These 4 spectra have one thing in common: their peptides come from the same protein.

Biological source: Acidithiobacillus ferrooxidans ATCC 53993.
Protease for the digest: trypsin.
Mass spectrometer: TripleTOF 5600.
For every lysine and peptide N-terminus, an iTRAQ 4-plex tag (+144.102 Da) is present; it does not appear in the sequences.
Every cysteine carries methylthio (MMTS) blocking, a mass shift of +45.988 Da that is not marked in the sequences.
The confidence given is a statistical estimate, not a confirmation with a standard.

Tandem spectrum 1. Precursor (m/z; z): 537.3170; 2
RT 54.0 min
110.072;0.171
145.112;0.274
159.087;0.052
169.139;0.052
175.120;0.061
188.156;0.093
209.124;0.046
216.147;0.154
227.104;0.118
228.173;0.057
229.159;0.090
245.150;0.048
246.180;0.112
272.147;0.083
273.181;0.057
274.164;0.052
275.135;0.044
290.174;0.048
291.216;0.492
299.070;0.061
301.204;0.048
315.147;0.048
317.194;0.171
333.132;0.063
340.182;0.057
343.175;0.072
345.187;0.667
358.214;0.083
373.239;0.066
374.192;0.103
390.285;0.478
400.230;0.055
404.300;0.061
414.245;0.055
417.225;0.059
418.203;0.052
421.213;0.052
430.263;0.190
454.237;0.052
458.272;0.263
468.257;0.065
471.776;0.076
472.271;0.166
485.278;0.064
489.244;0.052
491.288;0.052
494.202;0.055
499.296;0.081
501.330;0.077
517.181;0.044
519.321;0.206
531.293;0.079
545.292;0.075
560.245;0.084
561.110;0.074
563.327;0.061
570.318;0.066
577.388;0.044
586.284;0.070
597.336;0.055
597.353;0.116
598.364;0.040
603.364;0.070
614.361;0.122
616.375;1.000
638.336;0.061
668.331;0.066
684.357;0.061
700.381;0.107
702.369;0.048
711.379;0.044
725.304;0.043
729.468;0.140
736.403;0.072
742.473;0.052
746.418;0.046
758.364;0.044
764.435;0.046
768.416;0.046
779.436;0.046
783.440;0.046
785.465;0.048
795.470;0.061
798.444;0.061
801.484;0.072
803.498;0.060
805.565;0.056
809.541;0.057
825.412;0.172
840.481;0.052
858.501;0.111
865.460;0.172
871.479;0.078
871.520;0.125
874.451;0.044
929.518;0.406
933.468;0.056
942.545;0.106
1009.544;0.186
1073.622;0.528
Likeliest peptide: AEIPEVK
P(correct): 0.99
Annotation:
m/z 216.147: b1
m/z 291.216: y1
m/z 317.194: a2
m/z 345.187: b2
m/z 390.285: y2
m/z 458.272: b3
m/z 519.321: y3
m/z 598.364: y4-H2O
m/z 616.375: y4
m/z 684.357: b5
m/z 729.468: y5
m/z 783.440: b6
m/z 840.481: y6-H2O
m/z 858.501: y6

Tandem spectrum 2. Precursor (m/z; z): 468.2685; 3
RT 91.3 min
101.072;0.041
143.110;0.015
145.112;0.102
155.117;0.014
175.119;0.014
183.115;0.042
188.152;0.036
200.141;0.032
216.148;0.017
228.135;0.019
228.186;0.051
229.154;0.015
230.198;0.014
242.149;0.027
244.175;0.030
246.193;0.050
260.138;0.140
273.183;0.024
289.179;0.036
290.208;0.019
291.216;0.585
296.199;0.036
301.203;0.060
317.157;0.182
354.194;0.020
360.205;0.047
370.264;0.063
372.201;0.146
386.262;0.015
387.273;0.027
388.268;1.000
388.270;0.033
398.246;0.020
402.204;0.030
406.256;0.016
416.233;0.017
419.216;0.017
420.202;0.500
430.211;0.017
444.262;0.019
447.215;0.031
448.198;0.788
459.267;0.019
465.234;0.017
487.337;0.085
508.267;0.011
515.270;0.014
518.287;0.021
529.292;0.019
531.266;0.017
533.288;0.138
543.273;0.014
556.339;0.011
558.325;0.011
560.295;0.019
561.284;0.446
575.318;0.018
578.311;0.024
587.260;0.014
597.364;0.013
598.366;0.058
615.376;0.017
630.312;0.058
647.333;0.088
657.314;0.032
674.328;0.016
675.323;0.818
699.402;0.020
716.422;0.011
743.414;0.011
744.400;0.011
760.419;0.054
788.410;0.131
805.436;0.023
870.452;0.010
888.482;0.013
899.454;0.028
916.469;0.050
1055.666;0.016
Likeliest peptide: DGMLNLQVPK
P(correct): 0.99
Annotation:
m/z 101.072: imm. Q
m/z 200.141: internal-LN-CO
m/z 228.135: internal-LN
m/z 242.149: internal-LQ
m/z 244.175: y3^2+
m/z 260.138: b1
m/z 291.216: y1
m/z 317.157: b2
m/z 388.268: y2
m/z 420.202: a3
m/z 448.198: b3
m/z 487.337: y3
m/z 533.288: a4
m/z 543.273: b4-H2O
m/z 561.284: b4
m/z 598.366: y4-NH3
m/z 647.333: a5
m/z 657.314: b5-H2O
m/z 675.323: b5
m/z 760.419: a6
m/z 788.410: b6
m/z 899.454: b7-NH3
m/z 916.469: b7

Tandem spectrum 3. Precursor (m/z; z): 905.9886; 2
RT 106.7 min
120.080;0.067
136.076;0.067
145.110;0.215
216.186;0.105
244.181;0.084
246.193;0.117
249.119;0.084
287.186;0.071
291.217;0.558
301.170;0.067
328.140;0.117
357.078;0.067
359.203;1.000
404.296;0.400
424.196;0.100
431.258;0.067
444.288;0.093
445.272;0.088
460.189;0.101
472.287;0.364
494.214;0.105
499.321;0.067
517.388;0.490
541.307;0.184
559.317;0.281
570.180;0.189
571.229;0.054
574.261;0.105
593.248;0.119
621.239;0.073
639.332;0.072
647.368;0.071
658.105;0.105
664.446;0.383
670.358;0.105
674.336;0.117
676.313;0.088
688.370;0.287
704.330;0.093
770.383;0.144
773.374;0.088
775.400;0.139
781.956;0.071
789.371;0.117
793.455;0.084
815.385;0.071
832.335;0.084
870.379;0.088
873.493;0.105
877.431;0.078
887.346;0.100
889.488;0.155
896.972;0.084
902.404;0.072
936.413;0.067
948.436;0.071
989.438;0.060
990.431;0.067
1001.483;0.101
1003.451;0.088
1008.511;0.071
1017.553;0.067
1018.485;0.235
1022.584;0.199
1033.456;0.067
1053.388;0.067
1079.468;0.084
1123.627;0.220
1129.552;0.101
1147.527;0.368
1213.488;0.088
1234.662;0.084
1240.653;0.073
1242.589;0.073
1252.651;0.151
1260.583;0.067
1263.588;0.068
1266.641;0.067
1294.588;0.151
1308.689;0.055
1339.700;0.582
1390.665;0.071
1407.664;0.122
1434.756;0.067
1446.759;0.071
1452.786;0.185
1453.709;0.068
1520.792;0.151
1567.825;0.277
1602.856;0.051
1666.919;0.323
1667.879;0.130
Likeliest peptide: VDISETDNEFLIK
P(correct): 0.99
Annotation:
m/z 120.080: imm. F
m/z 145.110: cleaved tag
m/z 216.186: a1
m/z 244.181: b1
m/z 291.217: y1
m/z 359.203: b2
m/z 404.296: y2
m/z 444.288: a3
m/z 445.272: y6-H2O^2+
m/z 472.287: b3
m/z 517.388: y3
m/z 541.307: b4-H2O
m/z 559.317: b4
m/z 664.446: y4
m/z 670.358: y10^2+
m/z 688.370: b5
m/z 775.400: y12-H2O^2+
m/z 896.972: precursor-H2O^2+
m/z 1018.485: b8
m/z 1022.584: y7
m/z 1123.627: y8
m/z 1147.527: b9
m/z 1234.662: y9-H2O
m/z 1252.651: y9
m/z 1294.588: b10
m/z 1339.700: y10
m/z 1390.665: b11-NH3
m/z 1407.664: b11
m/z 1434.756: y11-H2O
m/z 1452.786: y11
m/z 1520.792: b12
m/z 1567.825: y12

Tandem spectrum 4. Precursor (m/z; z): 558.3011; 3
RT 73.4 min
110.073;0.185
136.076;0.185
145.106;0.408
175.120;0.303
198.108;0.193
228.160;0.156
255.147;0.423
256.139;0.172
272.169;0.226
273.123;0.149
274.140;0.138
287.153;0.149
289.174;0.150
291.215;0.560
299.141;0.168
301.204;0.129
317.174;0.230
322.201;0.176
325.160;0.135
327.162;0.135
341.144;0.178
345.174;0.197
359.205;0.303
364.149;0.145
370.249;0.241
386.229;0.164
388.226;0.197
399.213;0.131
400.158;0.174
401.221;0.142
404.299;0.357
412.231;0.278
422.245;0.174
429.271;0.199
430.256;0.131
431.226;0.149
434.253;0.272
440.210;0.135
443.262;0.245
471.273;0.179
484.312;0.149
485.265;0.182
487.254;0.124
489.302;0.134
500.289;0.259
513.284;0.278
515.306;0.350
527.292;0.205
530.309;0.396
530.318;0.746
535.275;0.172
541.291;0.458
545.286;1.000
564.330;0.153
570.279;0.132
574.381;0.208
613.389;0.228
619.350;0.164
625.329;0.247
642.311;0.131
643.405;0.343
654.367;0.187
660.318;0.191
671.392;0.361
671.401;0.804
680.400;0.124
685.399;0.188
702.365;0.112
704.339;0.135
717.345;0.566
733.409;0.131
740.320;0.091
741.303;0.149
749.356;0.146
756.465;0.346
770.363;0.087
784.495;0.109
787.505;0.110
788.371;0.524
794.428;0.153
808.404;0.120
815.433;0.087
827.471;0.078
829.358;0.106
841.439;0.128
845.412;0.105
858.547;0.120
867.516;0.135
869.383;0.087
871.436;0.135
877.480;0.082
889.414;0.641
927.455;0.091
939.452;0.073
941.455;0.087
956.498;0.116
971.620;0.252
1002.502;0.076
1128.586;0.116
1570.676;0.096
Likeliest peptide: RQELITAGDWSPR
P(correct): 0.99
Annotation:
m/z 175.120: y1
m/z 255.147: y2-NH3
m/z 272.169: y2
m/z 359.205: y3
m/z 429.271: b2
m/z 434.253: b6-H2O^2+
m/z 443.262: b6^2+
m/z 530.318: a3
m/z 541.291: b3-NH3
m/z 545.286: y4
m/z 642.311: y5-H2O
m/z 643.405: a4
m/z 654.367: b4-NH3
m/z 660.318: y5
m/z 671.392: b4
m/z 717.345: y6
m/z 770.363: y7-H2O
m/z 784.495: b5
m/z 788.371: y7
m/z 867.516: b6-H2O
m/z 889.414: y8
m/z 1002.502: y9

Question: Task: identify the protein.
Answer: Hsp20/alpha crystallin family protein (DN052_15375, A0A2W1KDV3).

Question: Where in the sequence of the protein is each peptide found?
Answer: RQELITAGDWSPR (29-41), VDISETDNEFLIK (42-54), AEIPEVK (55-61), DGMLNLQVPK (122-131).

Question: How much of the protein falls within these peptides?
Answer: 43/145 residues (30%).